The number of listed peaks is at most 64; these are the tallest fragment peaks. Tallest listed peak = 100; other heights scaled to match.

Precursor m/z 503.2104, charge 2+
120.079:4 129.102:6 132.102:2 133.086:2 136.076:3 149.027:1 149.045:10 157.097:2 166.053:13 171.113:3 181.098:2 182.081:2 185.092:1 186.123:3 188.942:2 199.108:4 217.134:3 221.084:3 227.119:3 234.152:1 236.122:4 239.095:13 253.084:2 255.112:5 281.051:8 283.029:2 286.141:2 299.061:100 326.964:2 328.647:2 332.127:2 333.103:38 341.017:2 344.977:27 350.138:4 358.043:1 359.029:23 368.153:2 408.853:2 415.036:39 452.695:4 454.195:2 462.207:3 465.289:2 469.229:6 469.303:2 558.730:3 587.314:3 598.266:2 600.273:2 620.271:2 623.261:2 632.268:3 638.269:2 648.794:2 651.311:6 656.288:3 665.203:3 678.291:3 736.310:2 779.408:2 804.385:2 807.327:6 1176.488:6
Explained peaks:
m/z 166.05: y1
m/z 350.14: y3
m/z 199.11: b2
m/z 171.11: a2
m/z 656.29: b7
m/z 181.10: b2-H2O
m/z 332.13: y3-H2O
m/z 286.14: b3
m/z 253.08: y2
Peptide: TPSPGDTPSM[+15.9949]
Match confidence: fairly high
Also possible: none close
Mods: oxidation on M10
Molecular formula: C40H64N10O18S
Calculated mass: 1004.4121 Da
Bond coverage: 5 of 9
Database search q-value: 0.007
Precursor neutral mass: 1004.406 Da

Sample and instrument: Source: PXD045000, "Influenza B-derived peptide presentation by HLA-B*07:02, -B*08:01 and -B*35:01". Sample species: Homo sapiens. Sample conditions: strain: C1R.B*35:01; material: B-lymphoblastoid cells; genotype: transfected with HLA-B*35:01; treatment: uninfected; extract: HLA class I peptides immunopurified with W6/32 antibody; fraction: pool 8. Enzyme field: none; sample not digested. Instrument for these spectra: Q Exactive.